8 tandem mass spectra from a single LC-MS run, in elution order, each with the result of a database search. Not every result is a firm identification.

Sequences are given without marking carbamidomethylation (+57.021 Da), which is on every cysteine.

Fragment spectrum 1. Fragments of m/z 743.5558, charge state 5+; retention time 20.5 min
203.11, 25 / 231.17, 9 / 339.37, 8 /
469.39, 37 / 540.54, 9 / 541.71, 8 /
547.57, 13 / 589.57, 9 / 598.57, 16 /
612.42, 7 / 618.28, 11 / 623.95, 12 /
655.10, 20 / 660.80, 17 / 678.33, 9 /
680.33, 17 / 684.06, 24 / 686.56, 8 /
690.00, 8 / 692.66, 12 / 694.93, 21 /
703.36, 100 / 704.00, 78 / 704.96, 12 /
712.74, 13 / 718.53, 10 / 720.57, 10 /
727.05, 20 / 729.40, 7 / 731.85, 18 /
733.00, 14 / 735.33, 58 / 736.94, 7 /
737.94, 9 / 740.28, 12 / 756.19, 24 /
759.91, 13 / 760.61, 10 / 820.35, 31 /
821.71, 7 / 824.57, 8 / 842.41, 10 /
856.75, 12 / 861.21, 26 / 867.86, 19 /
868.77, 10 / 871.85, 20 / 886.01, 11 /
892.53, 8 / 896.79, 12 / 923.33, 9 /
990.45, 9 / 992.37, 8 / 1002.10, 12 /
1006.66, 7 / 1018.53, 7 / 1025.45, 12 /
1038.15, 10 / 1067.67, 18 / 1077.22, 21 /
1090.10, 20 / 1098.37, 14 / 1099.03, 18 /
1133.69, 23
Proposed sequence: MVDSKHPEYDHEK(+43.01)PDQSEIPLQSGTNKFASQK (confidence 20%) or MVDSK(+43.01)HPEYDHEKPDQSEIPLQSGTNKFASQK (confidence 10%) or something else (confidence 70%)
Annotated peaks, taking the likeliest candidate: 203.11 a2, 231.17 b2, 598.57 y11^2+, 680.33 b6-H2O, 690.00 b17^3+, 692.66 y19^3+, 703.36 y13^2+, 740.28 parent-H2O^5+, 759.91 y14^2+, 820.35 b13^2+, 824.57 y15^2+, 867.86 y16^2+, 990.45 b16^2+, 1038.15 y19^2+, 1067.67 y10, 1098.37 b18^2+

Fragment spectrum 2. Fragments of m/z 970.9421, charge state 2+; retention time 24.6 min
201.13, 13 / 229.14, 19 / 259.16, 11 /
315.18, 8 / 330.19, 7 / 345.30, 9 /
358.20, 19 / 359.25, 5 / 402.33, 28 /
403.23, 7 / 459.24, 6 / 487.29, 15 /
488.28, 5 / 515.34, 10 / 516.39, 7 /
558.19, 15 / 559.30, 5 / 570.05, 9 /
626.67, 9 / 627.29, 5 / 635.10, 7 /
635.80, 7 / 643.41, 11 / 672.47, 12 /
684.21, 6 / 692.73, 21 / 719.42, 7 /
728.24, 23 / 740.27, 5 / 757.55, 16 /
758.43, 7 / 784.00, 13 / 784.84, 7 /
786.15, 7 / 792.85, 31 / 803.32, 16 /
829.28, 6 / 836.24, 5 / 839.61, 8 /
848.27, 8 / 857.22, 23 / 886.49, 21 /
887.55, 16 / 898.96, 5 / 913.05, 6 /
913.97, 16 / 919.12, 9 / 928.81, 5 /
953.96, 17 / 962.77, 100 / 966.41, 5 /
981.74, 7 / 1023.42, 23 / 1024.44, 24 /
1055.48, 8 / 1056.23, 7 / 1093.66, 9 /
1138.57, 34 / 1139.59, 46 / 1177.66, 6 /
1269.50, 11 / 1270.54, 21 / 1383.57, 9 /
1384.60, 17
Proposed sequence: DLEEANMN(+0.98)HENQLGGLR (confidence 70%) or DLEEANMNHEN(+0.98)QLGGLR (confidence 20%)
Annotated peaks, taking the likeliest candidate: 201.13 a2, 229.14 b2, 330.19 a3, 345.30 y3, 358.20 b3, 359.25 b3 iso1, 402.33 y4, 403.23 y4 iso1, 459.24 a4, 487.29 b4, 488.28 b4 iso1, 515.34 y5, 558.19 b5, 559.30 b5 iso1, 570.05 y10^2+, 643.41 y6, 672.47 b6, 692.73 y12^2+, 728.24 y13^2+, 757.55 y7, 758.43 y7 iso1, 786.15 b7-NH3, 792.85 y14^2+, 803.32 b7, 857.22 y15^2+, 886.49 y8, 962.77 parent-NH3^2+, 1023.42 y9, 1055.48 b9, 1138.57 y10, 1269.50 y11, 1270.54 a11, 1383.57 y12

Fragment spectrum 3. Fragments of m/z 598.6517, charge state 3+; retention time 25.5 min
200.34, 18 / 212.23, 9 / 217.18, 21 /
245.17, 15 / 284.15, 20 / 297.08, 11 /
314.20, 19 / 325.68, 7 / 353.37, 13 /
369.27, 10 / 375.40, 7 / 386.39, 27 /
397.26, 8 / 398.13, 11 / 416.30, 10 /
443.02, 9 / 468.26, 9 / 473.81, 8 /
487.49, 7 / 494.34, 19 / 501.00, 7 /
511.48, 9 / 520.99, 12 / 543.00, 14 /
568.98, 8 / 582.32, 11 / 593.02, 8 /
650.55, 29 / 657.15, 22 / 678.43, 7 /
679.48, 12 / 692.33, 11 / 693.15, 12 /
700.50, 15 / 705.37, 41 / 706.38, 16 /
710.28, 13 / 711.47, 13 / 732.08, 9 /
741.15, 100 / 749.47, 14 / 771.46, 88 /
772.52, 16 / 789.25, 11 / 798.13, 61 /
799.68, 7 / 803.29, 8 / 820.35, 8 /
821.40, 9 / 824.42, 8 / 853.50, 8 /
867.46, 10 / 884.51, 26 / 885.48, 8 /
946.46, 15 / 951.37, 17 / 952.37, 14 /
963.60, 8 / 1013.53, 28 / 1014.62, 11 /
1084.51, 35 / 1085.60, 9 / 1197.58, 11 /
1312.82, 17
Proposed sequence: AQNPADLAELPEEKIR (confidence 99%)
Annotated peaks: 297.08 b3-NH3, 314.20 b3, 386.39 y6^2+, 416.30 y3, 443.02 y7^2+, 543.00 y9^2+, 593.02 parent-H2O^3+, 657.15 y11^2+, 692.33 b7-H2O or y12^2+, 710.28 b7, 732.08 y13-H2O^2+, 741.15 y13^2+, 771.46 y6, 772.52 y6 iso1, 798.13 y14^2+, 867.46 y7-NH3, 884.51 y7, 885.48 y7 iso1, 1013.53 y8, 1014.62 y8 iso1, 1084.51 y9, 1085.60 y9 iso1, 1197.58 y10, 1312.82 y11

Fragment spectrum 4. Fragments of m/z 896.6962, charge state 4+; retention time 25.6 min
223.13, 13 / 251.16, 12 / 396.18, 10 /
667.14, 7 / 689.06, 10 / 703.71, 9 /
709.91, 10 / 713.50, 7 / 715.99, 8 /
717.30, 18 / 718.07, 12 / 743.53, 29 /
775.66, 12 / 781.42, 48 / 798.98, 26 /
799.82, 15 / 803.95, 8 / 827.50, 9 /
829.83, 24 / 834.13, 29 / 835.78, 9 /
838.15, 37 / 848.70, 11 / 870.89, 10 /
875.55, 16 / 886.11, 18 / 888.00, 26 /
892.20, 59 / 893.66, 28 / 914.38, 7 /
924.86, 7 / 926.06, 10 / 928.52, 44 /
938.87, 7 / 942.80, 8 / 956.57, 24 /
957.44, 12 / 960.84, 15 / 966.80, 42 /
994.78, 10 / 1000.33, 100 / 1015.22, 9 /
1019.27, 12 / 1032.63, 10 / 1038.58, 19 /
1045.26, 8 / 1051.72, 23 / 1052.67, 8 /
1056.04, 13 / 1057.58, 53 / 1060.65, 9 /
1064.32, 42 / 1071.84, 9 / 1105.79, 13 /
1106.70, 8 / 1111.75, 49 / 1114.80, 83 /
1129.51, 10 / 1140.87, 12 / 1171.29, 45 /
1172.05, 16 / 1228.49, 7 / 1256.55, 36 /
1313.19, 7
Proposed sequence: YSYGNTDTGLGILTQSESVYGHHSGIRDIGTKR with an M+1 precursor (confidence 98%)
Annotated peaks: 223.13 a2, 251.16 b2, 396.18 b3-H2O, 667.14 y18^3+, 709.91 y19^3+, 743.53 y20^3+, 781.42 y21^3+, 798.98 y14^2+, 827.50 y7-H2O or b16-H2O^2+, 838.15 y23^3+, 848.70 y15^2+, 928.52 y26^3+, 956.57 y17^2+, 966.80 y27^3+, 1000.33 y18^2+ or y28^3+, 1038.58 y29^3+, 1057.58 y30^3+, 1060.65 b30^3+, 1064.32 y19^2+, 1111.75 y31^3+, 1114.80 y20^2+, 1129.51 b11, 1140.87 y32^3+, 1171.29 y21^2+, 1256.55 y23^2+

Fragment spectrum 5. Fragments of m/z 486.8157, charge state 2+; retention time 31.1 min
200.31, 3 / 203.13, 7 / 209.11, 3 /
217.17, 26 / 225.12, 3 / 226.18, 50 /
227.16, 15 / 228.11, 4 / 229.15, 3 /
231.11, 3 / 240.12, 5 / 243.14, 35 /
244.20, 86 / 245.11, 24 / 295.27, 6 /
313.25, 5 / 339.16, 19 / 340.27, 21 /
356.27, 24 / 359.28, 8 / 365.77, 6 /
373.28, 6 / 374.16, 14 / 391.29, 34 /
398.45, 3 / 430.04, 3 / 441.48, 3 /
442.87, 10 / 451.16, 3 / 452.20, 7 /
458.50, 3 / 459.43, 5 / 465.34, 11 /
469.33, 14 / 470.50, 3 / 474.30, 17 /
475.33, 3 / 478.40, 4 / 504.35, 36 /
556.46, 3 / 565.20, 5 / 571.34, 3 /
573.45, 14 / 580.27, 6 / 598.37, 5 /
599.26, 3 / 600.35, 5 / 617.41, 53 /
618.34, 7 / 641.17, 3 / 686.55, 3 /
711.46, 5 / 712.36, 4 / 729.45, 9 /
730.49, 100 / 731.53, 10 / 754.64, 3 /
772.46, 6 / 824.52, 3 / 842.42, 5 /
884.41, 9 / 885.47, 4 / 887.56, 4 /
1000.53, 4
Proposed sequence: AK(+43.01)LILFPK (confidence 90%)
Annotated peaks: 225.12 b2-H2O, 226.18 y2-H2O or b2-NH3, 243.14 b2, 244.20 y2, 339.16 b3-NH3, 356.27 b3, 373.28 y3-H2O, 374.16 y3-NH3, 391.29 y3, 469.33 b4, 470.50 b4 iso1, 504.35 y4, 600.35 y5-NH3, 617.41 y5, 618.34 y5 iso1, 711.46 b6-H2O, 729.45 b6, 730.49 y6, 731.53 y6 iso1

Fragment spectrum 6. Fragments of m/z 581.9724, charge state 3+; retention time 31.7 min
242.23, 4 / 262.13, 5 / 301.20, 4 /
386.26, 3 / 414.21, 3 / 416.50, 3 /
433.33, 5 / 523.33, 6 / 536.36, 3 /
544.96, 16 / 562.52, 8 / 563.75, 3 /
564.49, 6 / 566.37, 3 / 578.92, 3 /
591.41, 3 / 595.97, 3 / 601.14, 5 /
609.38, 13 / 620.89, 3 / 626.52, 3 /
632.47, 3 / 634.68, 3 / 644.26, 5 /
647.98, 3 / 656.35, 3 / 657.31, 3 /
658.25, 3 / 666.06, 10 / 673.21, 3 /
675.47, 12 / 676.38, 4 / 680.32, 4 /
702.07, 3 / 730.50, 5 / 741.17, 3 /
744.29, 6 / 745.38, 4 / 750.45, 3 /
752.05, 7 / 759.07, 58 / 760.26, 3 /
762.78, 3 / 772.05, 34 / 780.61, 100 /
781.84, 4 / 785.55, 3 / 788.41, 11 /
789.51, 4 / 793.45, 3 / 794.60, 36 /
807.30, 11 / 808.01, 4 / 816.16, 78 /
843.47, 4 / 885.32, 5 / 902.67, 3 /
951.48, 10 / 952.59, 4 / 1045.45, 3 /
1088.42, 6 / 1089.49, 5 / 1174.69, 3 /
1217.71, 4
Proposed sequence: LAGGDIEHYLLEK(+43.01)SR (confidence 85%) or something else (confidence 15%)
Annotated peaks: 242.23 b3, 262.13 y2, 414.21 b5, 433.33 y3, 544.96 y8^2+, 609.38 y9^2+, 666.06 y10^2+, 675.47 y5, 676.38 y5 iso1, 752.05 y12^2+, 780.61 y13^2+, 785.55 b14^2+, 788.41 y6, 789.51 y6 iso1, 793.45 b8, 807.30 y14-H2O^2+ or y14-NH3^2+, 816.16 y14^2+, 951.48 y7, 952.59 y7 iso1, 1088.42 y8, 1089.49 y8 iso1, 1217.71 y9

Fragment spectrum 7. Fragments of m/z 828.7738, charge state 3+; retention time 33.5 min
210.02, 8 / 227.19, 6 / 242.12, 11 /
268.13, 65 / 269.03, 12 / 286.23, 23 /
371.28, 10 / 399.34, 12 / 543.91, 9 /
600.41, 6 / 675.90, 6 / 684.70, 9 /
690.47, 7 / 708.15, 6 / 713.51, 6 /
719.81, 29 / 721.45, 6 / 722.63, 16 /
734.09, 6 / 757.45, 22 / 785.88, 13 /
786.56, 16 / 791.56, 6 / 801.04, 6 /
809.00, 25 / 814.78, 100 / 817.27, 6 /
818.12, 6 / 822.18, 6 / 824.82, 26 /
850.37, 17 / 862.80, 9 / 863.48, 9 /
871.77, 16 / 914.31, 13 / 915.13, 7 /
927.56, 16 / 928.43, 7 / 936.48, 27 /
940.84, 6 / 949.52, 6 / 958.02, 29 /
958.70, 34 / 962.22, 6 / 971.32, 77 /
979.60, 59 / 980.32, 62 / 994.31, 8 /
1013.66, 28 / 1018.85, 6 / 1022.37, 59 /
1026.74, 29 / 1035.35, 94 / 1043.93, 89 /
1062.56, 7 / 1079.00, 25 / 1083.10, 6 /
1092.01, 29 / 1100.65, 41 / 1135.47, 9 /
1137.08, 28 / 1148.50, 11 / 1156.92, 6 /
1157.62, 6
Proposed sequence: ATLLQSEK(+43.01)EELLVANEAAERAR (confidence 40%) or something else (confidence 60%)
Annotated peaks: 268.13 b3-H2O, 286.23 b3, 371.28 a4, 399.34 b4, 543.91 y10^2+, 600.41 y11^2+, 721.45 y13^2+, 785.88 y14^2+, 871.77 y15^2+, 914.31 b8, 915.13 b8 iso1, 936.48 y16^2+, 979.60 y17^2+, 1043.93 y18^2+, 1156.92 y20^2+

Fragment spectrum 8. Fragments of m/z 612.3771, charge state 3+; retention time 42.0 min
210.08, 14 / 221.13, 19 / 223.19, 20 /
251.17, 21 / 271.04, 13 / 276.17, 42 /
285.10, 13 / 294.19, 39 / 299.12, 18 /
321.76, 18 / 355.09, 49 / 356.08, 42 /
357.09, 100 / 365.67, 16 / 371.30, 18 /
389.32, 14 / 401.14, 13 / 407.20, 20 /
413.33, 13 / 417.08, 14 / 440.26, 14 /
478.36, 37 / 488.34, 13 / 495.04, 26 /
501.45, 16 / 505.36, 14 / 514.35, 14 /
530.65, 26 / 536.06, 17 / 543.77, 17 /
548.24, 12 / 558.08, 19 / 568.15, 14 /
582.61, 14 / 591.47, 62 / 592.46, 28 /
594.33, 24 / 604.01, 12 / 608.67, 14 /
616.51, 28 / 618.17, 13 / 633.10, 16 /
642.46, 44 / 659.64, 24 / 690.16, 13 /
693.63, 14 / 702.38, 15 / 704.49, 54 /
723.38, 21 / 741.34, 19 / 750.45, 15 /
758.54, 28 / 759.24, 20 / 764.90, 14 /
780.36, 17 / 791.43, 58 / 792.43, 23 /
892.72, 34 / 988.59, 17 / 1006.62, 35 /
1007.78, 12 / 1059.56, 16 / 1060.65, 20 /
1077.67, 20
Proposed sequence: FKIVK(+43.01)VANTSLIALFK (confidence 75%) or FK(+43.01)IVKVANTSLIALFK (confidence 15%)
Annotated peaks, taking the likeliest candidate: 276.17 b2, 294.19 y2, 371.30 b3-H2O, 389.32 b3, 407.20 y3, 478.36 y4, 488.34 b4, 591.47 y5, 592.46 y5 iso1, 642.46 b5-NH3, 704.49 y6, 758.54 b6, 791.43 y7, 792.43 y7 iso1, 892.72 y8, 1006.62 y9, 1007.78 y9 iso1, 1060.65 y10-NH3, 1077.67 y10

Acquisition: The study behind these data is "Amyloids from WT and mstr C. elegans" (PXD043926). The sample material stems from Caenorhabditis elegans. Conditions of this sample: strain: N2; genotype: wild type; material: whole worms; time: young adult; extract: amyloid enrichment (water-recovered, NaCl-precipitated insoluble fraction). Protease for the digest: trypsin. For these measurements the instrument was Orbitrap Fusion Lumos and fragmentation was done by HCD. Fragment masses are of low resolution, good to about 0.5 m/z.